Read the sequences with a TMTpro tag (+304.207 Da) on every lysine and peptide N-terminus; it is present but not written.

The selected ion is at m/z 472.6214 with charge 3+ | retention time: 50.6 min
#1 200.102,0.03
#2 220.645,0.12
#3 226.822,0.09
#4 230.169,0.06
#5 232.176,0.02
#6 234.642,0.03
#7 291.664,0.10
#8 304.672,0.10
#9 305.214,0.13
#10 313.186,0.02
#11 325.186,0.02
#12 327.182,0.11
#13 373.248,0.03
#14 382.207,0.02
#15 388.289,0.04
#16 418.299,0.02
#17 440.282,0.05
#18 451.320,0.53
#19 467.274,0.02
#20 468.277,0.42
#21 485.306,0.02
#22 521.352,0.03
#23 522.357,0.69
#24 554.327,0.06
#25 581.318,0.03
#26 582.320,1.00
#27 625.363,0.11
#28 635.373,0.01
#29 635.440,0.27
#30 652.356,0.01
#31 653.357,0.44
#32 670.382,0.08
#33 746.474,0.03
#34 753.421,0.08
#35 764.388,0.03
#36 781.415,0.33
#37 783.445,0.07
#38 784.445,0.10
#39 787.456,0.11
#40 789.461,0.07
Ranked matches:
1. YNAQLAK - 0.99
Chemical formula: C52[13C]14H108N12[15N]4O17
Mass error: -0.4 ppm
Matched intensity: 76%
Bonds covered: 6 of 6
Neutral mass: 1414.842 Da
Explained peaks: 200.10 is internal AQ | 305.21 is tag ion | 313.19 is internal AQL | 440.28 is a1 | 451.32 is y1 | 468.28 is b1 | 522.36 is y2 | 554.33 is a2 | 582.32 is b2 | 625.36 is a3 | 635.44 is y3 | 653.36 is b3 | 746.47 is y4-NH3 | 753.42 is a4 | 764.39 is b4-NH3 | 781.42 is b4

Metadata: The protease used was trypsin. Mass spectrometer: Orbitrap Fusion Lumos.